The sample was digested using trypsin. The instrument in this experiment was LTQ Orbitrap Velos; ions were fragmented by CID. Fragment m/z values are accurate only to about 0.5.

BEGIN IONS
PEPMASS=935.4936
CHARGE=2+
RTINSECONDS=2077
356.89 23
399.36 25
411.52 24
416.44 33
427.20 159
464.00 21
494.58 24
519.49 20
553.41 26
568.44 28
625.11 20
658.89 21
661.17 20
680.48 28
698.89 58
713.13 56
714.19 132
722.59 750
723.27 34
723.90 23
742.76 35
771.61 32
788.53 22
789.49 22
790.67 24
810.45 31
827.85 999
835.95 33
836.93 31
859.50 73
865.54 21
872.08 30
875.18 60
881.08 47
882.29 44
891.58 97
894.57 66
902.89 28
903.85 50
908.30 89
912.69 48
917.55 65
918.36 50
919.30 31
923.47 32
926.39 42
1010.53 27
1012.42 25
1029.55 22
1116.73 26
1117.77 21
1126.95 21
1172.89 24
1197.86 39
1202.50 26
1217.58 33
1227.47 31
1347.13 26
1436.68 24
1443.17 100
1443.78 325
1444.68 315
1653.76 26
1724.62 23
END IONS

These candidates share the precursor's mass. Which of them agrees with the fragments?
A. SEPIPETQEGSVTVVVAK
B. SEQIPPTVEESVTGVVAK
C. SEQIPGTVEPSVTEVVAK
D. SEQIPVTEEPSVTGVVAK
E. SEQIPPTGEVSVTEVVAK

A, namely SEPIPETQEGSVTVVVAK. Per candidate, the matched b and y ions number 13 for A, 6 for B, 5 for C, 5 for D and 6 for E.

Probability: 0.99
Peak assignments:
427.20,b4
722.59,y14²⁺
827.85,y16²⁺
859.50,y9
1116.73,y11
1117.77,y11+i
1217.58,y12
1436.68,b14-H2O
1443.78,y14
1444.68,y14+i